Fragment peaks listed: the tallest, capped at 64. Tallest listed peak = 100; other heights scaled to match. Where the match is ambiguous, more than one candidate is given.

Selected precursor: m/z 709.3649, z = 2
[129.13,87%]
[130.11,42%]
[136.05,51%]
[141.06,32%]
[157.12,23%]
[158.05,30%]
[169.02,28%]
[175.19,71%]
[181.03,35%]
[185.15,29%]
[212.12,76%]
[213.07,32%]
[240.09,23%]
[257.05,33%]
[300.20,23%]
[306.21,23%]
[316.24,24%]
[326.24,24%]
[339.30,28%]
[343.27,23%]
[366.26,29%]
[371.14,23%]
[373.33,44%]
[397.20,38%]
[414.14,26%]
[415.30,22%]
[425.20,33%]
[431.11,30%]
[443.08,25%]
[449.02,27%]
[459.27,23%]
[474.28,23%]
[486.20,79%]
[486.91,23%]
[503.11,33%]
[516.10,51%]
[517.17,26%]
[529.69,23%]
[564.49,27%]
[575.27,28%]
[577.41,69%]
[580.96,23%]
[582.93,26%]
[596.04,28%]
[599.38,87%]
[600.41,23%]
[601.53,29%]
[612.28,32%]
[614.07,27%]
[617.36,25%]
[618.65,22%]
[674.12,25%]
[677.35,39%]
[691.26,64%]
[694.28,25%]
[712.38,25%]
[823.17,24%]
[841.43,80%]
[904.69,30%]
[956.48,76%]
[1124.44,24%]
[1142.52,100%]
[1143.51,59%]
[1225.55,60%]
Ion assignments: 157.12 y1-H2O+, 175.19 y1+, 300.20 y5++, 373.33 y3+, 577.41 b4+, 599.38 y5+, 600.41 y5+ M+1, 712.38 y6+, 841.43 y7+, 956.48 y8+, 1142.52 y9+, 1143.51 y9+ M+1
Rank 1: KM[+15.9949]WDELPEVVR [secure]
Formula: C63H100N16O19S; Calculated mass: 1416.7071 Da; Share of listed intensity explained: 28%; Organism: Rattus norvegicus

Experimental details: organism=Rattus norvegicus. The sample: strain: Sprague Dawley; material: ventral tegmental area tissue; extract: RIPA lysate, SDS-PAGE in-gel trypsin digest. Instrument of acquisition: Orbitrap Fusion Lumos. Expect fragment mass errors of up to 0.5 m/z.